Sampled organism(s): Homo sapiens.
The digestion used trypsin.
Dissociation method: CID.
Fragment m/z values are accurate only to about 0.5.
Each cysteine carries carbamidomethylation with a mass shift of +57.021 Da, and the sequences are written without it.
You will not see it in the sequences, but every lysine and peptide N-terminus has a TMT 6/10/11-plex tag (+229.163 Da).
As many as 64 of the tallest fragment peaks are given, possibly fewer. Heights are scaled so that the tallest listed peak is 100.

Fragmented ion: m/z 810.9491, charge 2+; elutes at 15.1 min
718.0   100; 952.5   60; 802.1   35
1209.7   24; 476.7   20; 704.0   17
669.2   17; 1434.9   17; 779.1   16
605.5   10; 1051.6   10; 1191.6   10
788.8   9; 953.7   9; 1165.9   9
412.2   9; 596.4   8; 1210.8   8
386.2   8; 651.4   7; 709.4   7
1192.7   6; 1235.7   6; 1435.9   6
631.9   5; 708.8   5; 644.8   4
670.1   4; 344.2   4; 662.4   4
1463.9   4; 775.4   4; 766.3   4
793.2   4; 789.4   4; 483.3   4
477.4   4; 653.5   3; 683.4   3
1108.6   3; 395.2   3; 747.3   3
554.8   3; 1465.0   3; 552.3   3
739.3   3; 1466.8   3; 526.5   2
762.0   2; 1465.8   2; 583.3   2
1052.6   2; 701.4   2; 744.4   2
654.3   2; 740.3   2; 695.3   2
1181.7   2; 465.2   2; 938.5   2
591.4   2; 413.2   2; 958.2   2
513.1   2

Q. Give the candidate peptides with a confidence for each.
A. RPLSGPDVGTPQPA (prob. 99%)

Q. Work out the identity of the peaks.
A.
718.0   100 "b12++"; 952.5   60 "b7"; 802.1   35 "precursor-H2O++"
1209.7   24 "b10"; 476.7   20 "b7++"; 704.0   17 "unassigned"
669.2   17 "y7"; 1434.9   17 "b12"; 779.1   16 "unassigned"
605.5   10 "b10++"; 1051.6   10 "b8"; 1191.6   10 "b10-H2O"
788.8   9 "unassigned"; 953.7   9 "b7 iso1"; 1165.9   9 "unassigned"
412.2   9 "y4"; 596.4   8 "b3"; 1210.8   8 "b10 iso1"
386.2   8 "b1"; 651.4   7 "y7-H2O"; 709.4   7 "unassigned"
1192.7   6 "unassigned"; 1235.7   6 "y13"; 1435.9   6 "b12 iso1"
631.9   5 "unassigned"; 708.8   5 "unassigned"; 644.8   4 "unassigned"
670.1   4 "y7 iso1"; 344.2   4 "unassigned"; 662.4   4 "unassigned"
1463.9   4 "unassigned"; 775.4   4 "unassigned"; 766.3   4 "y8-H2O"
793.2   4 "unassigned"; 789.4   4 "unassigned"; 483.3   4 "b2"
477.4   4 "unassigned"; 653.5   3 "unassigned"; 683.4   3 "b4"
1108.6   3 "b9"; 395.2   3 "y4-NH3"; 747.3   3 "unassigned"
554.8   3 "unassigned"; 1465.0   3 "unassigned"; 552.3   3 "y6-H2O"
739.3   3 "unassigned"; 1466.8   3 "unassigned"; 526.5   2 "unassigned"
762.0   2 "unassigned"; 1465.8   2 "unassigned"; 583.3   2 "unassigned"
1052.6   2 "b8 iso1"; 701.4   2 "unassigned"; 744.4   2 "unassigned"
654.3   2 "unassigned"; 740.3   2 "unassigned"; 695.3   2 "unassigned"
1181.7   2 "unassigned"; 465.2   2 "b2-H2O"; 938.5   2 "unassigned"
591.4   2 "unassigned"; 413.2   2 "y4 iso1"; 958.2   2 "unassigned"
513.1   2 "unassigned"

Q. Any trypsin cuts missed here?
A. None were missed.

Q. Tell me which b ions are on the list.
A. b1, b2, b3, b4, b7, b8, b9, b10 and b12.

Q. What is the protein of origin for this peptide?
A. Serine/threonine-protein kinase PAK 4 (PAK4, O96013), residues 178 to 191.